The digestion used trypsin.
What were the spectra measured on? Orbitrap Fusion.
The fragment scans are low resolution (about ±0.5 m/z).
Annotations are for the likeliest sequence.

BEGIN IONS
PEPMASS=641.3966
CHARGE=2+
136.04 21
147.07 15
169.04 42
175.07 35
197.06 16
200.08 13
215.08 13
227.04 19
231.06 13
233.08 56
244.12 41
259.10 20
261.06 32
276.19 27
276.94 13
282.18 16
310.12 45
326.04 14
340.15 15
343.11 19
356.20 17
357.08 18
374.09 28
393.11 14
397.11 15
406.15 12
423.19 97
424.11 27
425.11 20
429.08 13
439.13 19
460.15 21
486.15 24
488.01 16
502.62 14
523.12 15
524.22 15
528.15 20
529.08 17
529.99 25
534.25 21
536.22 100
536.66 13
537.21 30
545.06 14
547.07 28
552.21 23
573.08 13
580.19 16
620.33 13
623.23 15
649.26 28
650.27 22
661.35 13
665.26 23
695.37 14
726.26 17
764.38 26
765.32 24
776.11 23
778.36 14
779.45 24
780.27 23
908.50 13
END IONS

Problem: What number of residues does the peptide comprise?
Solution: A total of 11 residues.

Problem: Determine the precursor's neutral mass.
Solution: 1280.779 Da; that is (m/z − 1.00728) times 2.

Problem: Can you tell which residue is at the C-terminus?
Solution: The residue is lysine (K).

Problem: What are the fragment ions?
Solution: 147.07 [y1]; 233.08 [a2]; 244.12 [y2]; 261.06 [b2]; 340.15 [y3-17]; 356.20 [b3-18]; 357.08 [y3]; 374.09 [b3]; 779.45 [y7]; 908.50 [y8]

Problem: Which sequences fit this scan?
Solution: M[+15.9949]LLEPVLLLPK [confident]

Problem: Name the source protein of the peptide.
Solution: Peptidase S8 and S53, subtilisin, kexin, sedolisin (Tery_4393, Q10WJ3), residues 568 to 578.